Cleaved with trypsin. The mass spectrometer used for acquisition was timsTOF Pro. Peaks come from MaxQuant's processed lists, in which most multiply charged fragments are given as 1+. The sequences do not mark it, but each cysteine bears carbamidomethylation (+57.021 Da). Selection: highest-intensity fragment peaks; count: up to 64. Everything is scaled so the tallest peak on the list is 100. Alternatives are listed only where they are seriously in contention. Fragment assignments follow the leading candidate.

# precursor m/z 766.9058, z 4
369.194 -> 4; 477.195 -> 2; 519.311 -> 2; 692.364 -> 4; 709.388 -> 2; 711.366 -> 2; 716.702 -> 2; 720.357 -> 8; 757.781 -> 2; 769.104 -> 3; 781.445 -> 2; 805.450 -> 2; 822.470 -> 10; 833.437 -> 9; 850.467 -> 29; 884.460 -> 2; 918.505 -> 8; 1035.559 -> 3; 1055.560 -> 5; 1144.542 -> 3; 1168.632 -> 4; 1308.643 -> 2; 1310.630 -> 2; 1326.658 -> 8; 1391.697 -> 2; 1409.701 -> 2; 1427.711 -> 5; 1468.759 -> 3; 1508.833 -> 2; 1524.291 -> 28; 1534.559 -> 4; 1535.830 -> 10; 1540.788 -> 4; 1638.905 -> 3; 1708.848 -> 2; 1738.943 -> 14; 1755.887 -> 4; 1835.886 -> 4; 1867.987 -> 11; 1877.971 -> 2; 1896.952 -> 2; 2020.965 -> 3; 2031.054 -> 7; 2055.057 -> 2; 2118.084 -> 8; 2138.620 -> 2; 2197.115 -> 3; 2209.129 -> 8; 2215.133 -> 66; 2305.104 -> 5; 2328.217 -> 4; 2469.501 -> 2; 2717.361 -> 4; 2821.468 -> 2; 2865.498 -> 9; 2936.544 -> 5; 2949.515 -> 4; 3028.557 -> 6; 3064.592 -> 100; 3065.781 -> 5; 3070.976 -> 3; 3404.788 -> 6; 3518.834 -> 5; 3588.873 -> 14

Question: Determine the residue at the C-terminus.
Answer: Lysine, i.e. K.

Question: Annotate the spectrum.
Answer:
  369.194 b6(2+)
  477.195 internal PSYE
  519.311 y5
  720.357 b6-NH3
  781.445 y7
  822.470 a7
  833.437 b7-NH3
  850.467 b7
  884.460 b15(2+)
  918.505 y8
  1055.560 y9
  1308.643 b11-H2O
  1326.658 b11
  1409.701 b12-H2O
  1427.711 b12
  1468.759 y25(2+)
  1540.788 b13
  1738.943 y15
  1867.987 y16
  1896.952 b16
  2031.054 y17
  2118.084 y18
  2197.115 y19-H2O
  2215.133 y19
  2328.217 y20
  2717.361 b23-NH3
  2865.498 y24
  2936.544 y25
  3064.592 precursor

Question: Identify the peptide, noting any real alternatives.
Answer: QAFRPHLPSYETLVQEIHHYVTSIAK [0.99]

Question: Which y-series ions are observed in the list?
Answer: y5, y7, y8, y9, y15, y16, y17, y18, y19, y20, y24 and y25.

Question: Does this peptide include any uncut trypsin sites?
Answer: No missed sites.

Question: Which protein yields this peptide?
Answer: Midasin (Mdn1, A2ANY6), residues 3306 to 3331.